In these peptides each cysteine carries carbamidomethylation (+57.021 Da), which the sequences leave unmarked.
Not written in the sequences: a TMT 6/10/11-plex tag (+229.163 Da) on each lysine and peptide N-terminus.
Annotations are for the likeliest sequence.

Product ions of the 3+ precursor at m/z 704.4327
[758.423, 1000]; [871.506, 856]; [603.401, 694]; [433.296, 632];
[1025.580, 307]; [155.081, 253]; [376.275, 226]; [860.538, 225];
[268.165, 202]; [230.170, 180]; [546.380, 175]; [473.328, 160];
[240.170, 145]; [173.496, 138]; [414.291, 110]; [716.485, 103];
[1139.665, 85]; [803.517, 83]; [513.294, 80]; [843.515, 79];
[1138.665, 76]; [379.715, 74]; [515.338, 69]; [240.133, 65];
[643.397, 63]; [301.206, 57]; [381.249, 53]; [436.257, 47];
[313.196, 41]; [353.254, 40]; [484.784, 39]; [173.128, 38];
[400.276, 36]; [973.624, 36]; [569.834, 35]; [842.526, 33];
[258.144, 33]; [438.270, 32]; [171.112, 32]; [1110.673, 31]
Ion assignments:
758.423  b5
871.506  b6
603.401  y4
433.296  y2
1025.580  b8
155.081  internal PG
376.275  y1
860.538  y7
268.165  internal LPG
230.170  cleaved tag
546.380  y3
414.291  b2
716.485  y5
1139.665  b9 M+1
803.517  y6
843.515  y7-NH3
1138.665  b9
515.338  b3
240.133  internal LGS-H2O
643.397  b4
301.206  b1
381.249  internal LPGL
973.624  y8
842.526  y7-H2O
258.144  internal LGS
438.270  internal PGLLG
171.112  internal GL
1110.673  a9
Putative IDs:
  AITQDLPGLLGSLGLGK [99%]
Modifications: only the fixed ones
Elemental formula: C90[13C]8H169N21[15N]2O27
Calculated monoisotopic mass: 2110.2767 Da
Precursor error: -0.2 ppm
Intensity explained: 87%
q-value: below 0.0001
Order not shown by the fragments: P7-G8

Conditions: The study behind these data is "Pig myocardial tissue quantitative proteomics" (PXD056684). Sample source (organism): Sus scrofa domesticus. The peptides result from digestion with trypsin. MS/MS on Orbitrap Fusion, fragmentation by HCD.